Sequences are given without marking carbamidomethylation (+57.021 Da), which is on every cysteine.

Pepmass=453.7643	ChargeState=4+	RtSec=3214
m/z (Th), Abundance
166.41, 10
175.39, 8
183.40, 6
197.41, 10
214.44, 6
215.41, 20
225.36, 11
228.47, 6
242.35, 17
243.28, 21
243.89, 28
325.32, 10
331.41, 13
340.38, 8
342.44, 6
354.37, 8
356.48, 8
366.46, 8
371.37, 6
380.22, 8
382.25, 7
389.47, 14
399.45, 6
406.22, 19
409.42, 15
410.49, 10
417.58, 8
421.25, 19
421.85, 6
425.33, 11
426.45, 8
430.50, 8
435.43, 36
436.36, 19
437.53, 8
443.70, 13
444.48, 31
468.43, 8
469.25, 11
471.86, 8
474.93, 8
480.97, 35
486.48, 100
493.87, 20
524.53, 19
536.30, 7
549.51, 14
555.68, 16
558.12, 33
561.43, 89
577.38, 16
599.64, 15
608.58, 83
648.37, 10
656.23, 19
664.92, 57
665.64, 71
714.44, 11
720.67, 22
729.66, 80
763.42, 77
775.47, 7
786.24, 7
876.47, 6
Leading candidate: IQLELTQVKAEIDRR (0.99)
Modified residues: none
Formula: C78H138N24O25
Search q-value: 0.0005
Order not fixed by the main ion series: I1-Q2, A10-D13
Labelled peaks:
y2 +RR: 331.41
y2^2: 166.41
y6^2: 380.22
y7^2 +K: 444.48
y8^2 +V: 493.87
y9^2 +Q: 558.12
y10^2 +T: 608.58
y10^3: 406.22
y11^2 +L: 664.92
y12^2 +E: 729.66
y13^2 +L: 786.24
y13^3: 524.53

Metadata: Sample: Pogona vitticeps. Proteins were subjected to digestion with trypsin. Instrument used: Orbitrap Fusion Lumos. Fragment m/z values are accurate only to about 0.5.